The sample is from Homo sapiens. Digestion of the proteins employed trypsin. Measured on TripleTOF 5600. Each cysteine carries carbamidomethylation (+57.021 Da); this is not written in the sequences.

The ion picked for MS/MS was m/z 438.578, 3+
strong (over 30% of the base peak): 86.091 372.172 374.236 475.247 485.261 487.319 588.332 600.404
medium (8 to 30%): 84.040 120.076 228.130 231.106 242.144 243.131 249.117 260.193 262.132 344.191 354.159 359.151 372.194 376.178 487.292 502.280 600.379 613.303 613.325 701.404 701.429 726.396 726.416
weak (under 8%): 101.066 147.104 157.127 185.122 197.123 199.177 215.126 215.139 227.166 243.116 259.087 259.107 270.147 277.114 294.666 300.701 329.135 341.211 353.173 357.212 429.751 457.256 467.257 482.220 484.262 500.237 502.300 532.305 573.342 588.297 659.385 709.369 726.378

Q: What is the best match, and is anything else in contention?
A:
#1 IEELQLIVNDK	99%

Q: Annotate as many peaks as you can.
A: 215.139 = a2; 243.131 = b2; 262.132 = y2; 294.666 = y5^2; 354.159 = b3-H2O; 359.151 = y3-NH3; 372.172 = b3; 376.178 = y3; 467.257 = b4-H2O; 475.247 = y4; 485.261 = b4; 588.332 = y5; 613.325 = b5; 701.429 = y6; 709.369 = b6-NH3; 726.396 = b6

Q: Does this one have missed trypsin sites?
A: Missed sites: 0.

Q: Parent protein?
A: 26S proteasome regulatory subunit 8 (PSMC5, P62195), residues 28 to 38.